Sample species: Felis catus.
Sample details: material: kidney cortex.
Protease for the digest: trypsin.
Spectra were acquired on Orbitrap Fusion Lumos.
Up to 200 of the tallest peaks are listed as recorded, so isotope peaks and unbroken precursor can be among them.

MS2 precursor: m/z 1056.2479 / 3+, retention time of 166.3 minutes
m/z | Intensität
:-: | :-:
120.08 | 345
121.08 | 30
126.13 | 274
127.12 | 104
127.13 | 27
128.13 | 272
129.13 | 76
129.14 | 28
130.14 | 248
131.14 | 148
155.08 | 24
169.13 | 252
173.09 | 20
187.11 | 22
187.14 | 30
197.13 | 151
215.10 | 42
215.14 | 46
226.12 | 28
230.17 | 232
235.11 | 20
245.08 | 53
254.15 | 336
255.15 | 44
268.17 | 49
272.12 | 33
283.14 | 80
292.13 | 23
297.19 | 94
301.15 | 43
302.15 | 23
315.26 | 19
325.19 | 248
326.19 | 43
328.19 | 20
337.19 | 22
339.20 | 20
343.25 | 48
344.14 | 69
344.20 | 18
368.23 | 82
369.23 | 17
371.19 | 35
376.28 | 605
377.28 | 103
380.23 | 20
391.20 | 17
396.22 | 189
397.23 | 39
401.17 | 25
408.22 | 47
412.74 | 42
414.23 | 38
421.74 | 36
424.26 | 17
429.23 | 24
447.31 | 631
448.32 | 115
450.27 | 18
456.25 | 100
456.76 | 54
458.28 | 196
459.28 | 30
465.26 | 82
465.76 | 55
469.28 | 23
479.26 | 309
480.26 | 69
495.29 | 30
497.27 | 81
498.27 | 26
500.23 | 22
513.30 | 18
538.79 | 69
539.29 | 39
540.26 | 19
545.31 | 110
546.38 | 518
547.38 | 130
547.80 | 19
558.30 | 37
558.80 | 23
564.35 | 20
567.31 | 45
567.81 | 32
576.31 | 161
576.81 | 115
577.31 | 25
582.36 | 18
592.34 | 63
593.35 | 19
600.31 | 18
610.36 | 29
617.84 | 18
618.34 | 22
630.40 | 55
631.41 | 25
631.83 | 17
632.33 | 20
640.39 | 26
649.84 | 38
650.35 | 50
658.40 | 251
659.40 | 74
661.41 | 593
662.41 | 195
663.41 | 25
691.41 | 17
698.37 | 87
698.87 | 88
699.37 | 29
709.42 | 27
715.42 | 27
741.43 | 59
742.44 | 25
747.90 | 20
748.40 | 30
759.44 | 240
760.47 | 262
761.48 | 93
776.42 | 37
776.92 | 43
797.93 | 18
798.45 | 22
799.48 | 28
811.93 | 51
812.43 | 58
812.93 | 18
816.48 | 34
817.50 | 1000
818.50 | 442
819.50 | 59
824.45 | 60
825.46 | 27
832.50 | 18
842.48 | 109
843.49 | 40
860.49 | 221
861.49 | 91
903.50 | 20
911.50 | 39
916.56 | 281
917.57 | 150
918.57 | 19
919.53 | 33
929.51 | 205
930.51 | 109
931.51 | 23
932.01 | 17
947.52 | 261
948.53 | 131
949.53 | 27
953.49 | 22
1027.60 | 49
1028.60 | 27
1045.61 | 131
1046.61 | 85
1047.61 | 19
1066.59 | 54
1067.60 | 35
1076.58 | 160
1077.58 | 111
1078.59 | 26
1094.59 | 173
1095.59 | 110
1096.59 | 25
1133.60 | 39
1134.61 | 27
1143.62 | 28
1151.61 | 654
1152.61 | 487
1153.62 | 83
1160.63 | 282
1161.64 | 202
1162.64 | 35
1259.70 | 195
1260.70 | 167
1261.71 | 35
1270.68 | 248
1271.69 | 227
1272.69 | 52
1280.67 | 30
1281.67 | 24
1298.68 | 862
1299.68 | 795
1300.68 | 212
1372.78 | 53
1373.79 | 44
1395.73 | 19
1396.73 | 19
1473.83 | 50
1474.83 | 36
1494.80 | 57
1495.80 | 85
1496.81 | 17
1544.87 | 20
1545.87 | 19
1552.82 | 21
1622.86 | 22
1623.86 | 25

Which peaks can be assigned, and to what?
376.28 y1+ +K(+229.16), 447.31 y2+ +A, 546.38 y3+ +V, 661.41 y4+ +D, 760.47 y5+ +V, 817.50 y6+ +G, 916.56 y7+ +V, 1045.61 y8+ +E, 1160.63 y9+ +D, 1259.70 y10+ +V, 1372.78 y11+ +L, 1473.83 y12+ +T, 1544.87 y13+ +A, 343.25 b1+ +(+229.16)-L, 458.28 b2+ +D, 545.31 b3+ +S, 658.40 b4+ +L, 759.44 b5+ +T, 860.49 b6+ +T, 947.52 b7+ +S, 1094.59 b8+ +F, 1151.61 b9+ +G, 1298.68 b10+ +F, 1395.73 b11+ +P, 1494.80 b12+ +V, 1622.86 b14+ +GA, 799.48 y6-H2O+, 450.27 y7-NH3++, 1027.60 y8-H2O+, 640.39 b4-H2O+, 741.43 b5-H2O+, 842.48 b6-H2O+, 929.51 b7-H2O+, 1076.58 b8-H2O+, 1133.60 b9-H2O+, 1280.67 b10-H2O+, 315.26 a1+, 630.40 a4+, 832.50 a6+, 919.53 a7+, 1066.59 a8+, 1270.68 a10+, 155.08 internal-AT-H2O, 169.13 internal-PV-CO, 173.09 internal-AT, 187.11 internal-VD-CO, 187.14 internal-LT-CO, 197.13 internal-PV, 215.10 internal-VD, 215.14 internal-LT, 235.11 internal-SF, 245.08 internal-DE, 254.15 internal-PVG, 272.12 internal-GVD, 292.13 internal-SFG, 301.15 internal-GAAT, 302.15 internal-GFP, 325.19 internal-PVGA, 328.19 internal-LVD, 344.14 internal-VDE, 344.20 internal-FPV, 371.19 internal-VGVD, 396.22 internal-PVGAA, 401.17 internal-DEVG, 429.23 internal-TLVD, 497.27 internal-PVGAAT, 120.08 imm(F), 230.17 whole tag, 126.13 tag reporter, 127.12 tag reporter, 127.13 tag reporter, 128.13 tag reporter, 129.13 tag reporter, 129.14 tag reporter, 130.14 tag reporter, 131.14 tag reporter, 121.08 imm(F) iso1, 255.15 internal-PVG iso1, 326.19 internal-PVGA iso1, 377.28 y1+ iso1, 397.23 internal-PVGAA iso1, 448.32 y2+ iso1, 459.28 b2+ iso1, 498.27 internal-PVGAAT iso1, 547.38 y3+ iso1, 631.41 a4+ iso1, 659.40 b4+ iso1, 662.41 y4+ iso1, 663.41 y4+ iso2, 742.44 b5-H2O+ iso1, 761.48 y5+ iso1, 818.50 y6+ iso1, 819.50 y6+ iso2, 843.49 b6-H2O+ iso1, 861.49 b6+ iso1, 917.57 y7+ iso1, 918.57 y7+ iso2, 930.51 b7-H2O+ iso1, 931.51 b7-H2O+ iso2, 948.53 b7+ iso1, 949.53 b7+ iso2, 1028.60 y8-H2O+ iso1, 1046.61 y8+ iso1, 1047.61 y8+ iso2, 1067.60 a8+ iso1, 1077.58 b8-H2O+ iso1, 1078.59 b8-H2O+ iso2, 1095.59 b8+ iso1, 1096.59 b8+ iso2, 1134.61 b9-H2O+ iso1, 1152.61 b9+ iso1, 1153.62 b9+ iso2, 1161.64 y9+ iso1, 1162.64 y9+ iso2, 1260.70 y10+ iso1, 1261.71 y10+ iso2, 1271.69 a10+ iso1, 1272.69 a10+ iso2, 1281.67 b10-H2O+ iso1, 1299.68 b10+ iso1, 1300.68 b10+ iso2, 1373.79 y11+ iso1, 1396.73 b11+ iso1, 1474.83 y12+ iso1, 1495.80 b12+ iso1, 1496.81 b12+ iso2, 1545.87 y13+ iso1, 1623.86 b14+ iso1

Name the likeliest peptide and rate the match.
(+229.16)-LDSLTTSFGFPVGAATLVDEVGVDVAK(+229.16) - 99%

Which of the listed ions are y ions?
y1, y2, y3, y4, y5, y6, y7, y8, y9, y10, y11, y12 and y13.

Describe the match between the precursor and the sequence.
With a calculated m/z of 1056.2478, the error comes to +0.1 ppm.

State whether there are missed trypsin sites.
Zero.